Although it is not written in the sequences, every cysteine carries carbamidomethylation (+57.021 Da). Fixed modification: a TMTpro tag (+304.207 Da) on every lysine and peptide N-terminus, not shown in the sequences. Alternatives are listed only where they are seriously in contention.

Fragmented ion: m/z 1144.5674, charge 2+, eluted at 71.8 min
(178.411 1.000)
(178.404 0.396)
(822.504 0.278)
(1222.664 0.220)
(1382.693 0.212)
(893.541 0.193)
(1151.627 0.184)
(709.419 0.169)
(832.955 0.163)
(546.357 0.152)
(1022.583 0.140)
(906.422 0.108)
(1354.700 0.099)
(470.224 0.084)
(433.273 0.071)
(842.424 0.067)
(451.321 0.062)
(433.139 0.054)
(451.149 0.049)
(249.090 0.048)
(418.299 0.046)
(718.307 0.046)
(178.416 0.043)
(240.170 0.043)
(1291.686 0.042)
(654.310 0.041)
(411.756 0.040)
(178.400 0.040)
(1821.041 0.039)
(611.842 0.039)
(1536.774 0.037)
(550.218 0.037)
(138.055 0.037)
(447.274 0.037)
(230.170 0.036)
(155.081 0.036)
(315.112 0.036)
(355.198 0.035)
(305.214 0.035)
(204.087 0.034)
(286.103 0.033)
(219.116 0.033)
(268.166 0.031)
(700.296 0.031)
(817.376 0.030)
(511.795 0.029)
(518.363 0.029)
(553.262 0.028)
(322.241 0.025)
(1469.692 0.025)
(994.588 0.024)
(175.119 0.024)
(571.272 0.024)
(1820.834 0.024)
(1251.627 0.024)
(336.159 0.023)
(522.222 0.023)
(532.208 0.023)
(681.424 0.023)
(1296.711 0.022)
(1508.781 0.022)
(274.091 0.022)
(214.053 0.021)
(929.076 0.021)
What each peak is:
  336.159 y3
  906.422 y9
  433.273 b2
  546.357 b3
  709.419 b4
  822.504 b5
  893.541 b6
  1022.583 b7
  1151.627 b8
  1222.664 b9
  1382.693 b10
  1536.774 b12
  842.424 y9-CH4SO
  518.363 a3
  681.424 a4
  994.588 a7
  1354.700 a10
  1508.781 a12
  268.166 internal PGI
  315.112 internal CPG
  355.198 internal PGIS
  451.149 internal SDTM(+15.99)
  470.224 internal PGISD
  571.272 internal PGISDT
  305.214 whole tag
Candidate peptides:
1. GAIYLAEEACPGISDTM(+15.99)VA (0.90)
PTMs: oxidation on M17; Chemical formula: C92[13C]7H159N21[15N]2O34S2; Precursor mass error: +7.2 ppm; Intensity explained: 46%; Backbone bonds with an ion: 11 of 18; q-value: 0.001; Organism: Homo sapiens; Neutral mass: 2287.120 Da; Stretches of unproven order: G1-A2, P11-G12, I13-T16, M17-A19

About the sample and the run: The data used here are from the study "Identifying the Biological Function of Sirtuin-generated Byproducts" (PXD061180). Sample species: Homo sapiens. Conditions of this sample: strain: HCT116; material: cell lysate; extract: soluble fraction after 48-58 °C heat gradient; multiplexed treatments: water control, O-acetyl-ADP-ribose, ADP-ribose, nicotinamide, NAD, AMP (1 mM each). Protease used: trypsin. Instrument: Orbitrap Fusion Lumos; fragmentation: HCD.